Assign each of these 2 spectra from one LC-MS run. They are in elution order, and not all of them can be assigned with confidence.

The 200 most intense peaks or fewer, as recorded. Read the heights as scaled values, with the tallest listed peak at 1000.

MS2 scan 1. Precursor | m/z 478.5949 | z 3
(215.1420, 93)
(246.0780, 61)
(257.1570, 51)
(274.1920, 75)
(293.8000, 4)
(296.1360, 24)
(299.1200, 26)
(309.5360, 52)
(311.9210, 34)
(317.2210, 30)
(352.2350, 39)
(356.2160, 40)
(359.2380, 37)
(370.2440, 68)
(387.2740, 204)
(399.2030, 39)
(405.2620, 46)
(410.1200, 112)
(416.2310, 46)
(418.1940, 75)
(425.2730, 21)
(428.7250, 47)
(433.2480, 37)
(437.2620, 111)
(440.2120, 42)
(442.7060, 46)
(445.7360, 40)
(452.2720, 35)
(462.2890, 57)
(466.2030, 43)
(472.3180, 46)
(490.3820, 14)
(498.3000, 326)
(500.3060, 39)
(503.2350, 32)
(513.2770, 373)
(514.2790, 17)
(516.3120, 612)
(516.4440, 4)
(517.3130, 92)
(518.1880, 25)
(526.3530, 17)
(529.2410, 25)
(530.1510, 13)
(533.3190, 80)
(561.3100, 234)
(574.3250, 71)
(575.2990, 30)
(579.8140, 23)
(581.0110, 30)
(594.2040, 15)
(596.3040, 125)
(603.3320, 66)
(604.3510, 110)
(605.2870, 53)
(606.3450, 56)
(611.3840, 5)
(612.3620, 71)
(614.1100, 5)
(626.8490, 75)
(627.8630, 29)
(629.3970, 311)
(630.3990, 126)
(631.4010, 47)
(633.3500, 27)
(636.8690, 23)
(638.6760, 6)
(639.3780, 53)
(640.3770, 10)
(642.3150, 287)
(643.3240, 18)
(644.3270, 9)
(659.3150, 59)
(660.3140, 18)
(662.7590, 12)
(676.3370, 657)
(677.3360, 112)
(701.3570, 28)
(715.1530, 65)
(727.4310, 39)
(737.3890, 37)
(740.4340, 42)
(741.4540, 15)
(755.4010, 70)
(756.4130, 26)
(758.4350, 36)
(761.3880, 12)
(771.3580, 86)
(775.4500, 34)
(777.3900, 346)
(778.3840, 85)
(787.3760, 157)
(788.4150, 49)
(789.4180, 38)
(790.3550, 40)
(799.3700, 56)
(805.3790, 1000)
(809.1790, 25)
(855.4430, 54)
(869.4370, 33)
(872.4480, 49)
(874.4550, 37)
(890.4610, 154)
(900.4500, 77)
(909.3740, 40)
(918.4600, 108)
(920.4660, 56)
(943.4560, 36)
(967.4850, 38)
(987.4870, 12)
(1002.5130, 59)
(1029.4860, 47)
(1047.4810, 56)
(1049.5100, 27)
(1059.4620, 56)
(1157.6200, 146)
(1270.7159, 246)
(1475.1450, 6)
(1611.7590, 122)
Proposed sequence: DRLYQELIEVR
Chance of being right: 0.65
Could also be: DRLYQELEIVR (0.10)
Two adjacent residues could be the other way round.
Fragment assignments (best match): 257.16 [y2-17], 356.22 [ELI internal], 498.30 [y4-18], 516.31 [y4], 517.31 [y4+i], 561.31 [RLYQ internal], 611.38 [y5-18], 612.36 [y5-17], 629.40 [y5], 630.40 [y5+i], 631.40 [y5+2i], 659.32 [b5-17], 660.31 [b5-17+i], 676.34 [b5], 677.34 [b5+i], 740.43 [y6-18], 758.44 [y6], 787.38 [b6-18], 805.38 [b6], 900.45 [b7-18], 918.46 [b7]

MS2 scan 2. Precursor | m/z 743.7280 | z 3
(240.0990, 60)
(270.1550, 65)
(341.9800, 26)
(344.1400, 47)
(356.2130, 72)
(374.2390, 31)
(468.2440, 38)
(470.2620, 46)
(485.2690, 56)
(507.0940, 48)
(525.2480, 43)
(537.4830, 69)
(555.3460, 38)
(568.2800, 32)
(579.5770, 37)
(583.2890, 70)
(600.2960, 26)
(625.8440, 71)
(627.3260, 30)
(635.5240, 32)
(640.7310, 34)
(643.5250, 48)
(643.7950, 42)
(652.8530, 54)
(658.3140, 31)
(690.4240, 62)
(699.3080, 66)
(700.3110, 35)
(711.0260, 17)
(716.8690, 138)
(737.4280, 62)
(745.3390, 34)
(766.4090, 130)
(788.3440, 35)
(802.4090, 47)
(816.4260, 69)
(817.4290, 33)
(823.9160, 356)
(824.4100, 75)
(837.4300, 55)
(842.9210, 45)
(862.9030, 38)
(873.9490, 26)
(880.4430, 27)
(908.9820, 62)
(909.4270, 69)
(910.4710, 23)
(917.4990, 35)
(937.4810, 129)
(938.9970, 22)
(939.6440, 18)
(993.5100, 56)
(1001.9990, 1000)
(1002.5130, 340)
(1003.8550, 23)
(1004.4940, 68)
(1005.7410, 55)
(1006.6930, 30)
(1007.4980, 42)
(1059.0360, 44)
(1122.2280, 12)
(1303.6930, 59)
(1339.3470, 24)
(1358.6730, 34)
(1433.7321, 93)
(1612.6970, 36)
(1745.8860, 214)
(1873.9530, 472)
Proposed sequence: none found

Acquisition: enzyme=trypsin. Instrument used: timsTOF Pro.